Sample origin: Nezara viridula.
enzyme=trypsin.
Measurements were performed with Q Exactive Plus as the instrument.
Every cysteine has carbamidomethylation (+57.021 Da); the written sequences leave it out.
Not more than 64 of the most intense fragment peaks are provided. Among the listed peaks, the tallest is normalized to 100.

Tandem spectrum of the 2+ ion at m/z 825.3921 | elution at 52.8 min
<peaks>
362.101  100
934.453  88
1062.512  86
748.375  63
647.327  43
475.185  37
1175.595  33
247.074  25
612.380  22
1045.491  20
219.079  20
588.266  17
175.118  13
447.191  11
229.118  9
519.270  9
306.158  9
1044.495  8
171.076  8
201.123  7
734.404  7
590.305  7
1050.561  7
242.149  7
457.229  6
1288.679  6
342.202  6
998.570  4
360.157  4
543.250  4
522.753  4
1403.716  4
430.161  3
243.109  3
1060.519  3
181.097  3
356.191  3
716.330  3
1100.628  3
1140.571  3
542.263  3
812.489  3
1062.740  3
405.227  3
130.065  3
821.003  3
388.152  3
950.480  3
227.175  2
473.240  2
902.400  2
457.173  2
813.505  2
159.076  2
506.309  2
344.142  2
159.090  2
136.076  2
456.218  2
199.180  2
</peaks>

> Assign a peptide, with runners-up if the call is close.
DMDLLQWTGANVMR
Certainty: 99%
Lower-ranked matches: n/a

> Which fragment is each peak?
b3 (362.101) | y8 (934.453) | y9 (1062.512) | y7 (748.375) | y6 (647.327) | b4 (475.185) | y10 (1175.595) | b2 (247.074) | y9-NH3 (1045.491) | a2 (219.079) | b5 (588.266) | y1 (175.118) | a4 (447.191) | DL internal (229.118) | y4 (519.270) | y2 (306.158) | y9-H2O (1044.495) | DL-CO internal (201.123) | y5 (590.305) | LQ internal (242.149) | y11 (1288.679) | DLL internal (342.202) | MDL internal (360.157) | y9-H2O++ (522.753) | y12 (1403.716) | GAN internal (243.109) | b6 (716.330) | y3 (405.227) | LL internal (227.175) | MDLL internal (473.240) | b7 (902.400) | b4-H2O (457.173) | TG internal (159.076) | W immonium (159.090) | LL-CO internal (199.180)

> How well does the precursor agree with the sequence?
The calculated value is m/z 825.3924, and the resulting error is -0.3 ppm.

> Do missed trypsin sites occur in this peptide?
The peptide contains none.

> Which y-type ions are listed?
y1, y2, y3, y4, y5, y6, y7, y8, y9, y10, y11 and y12.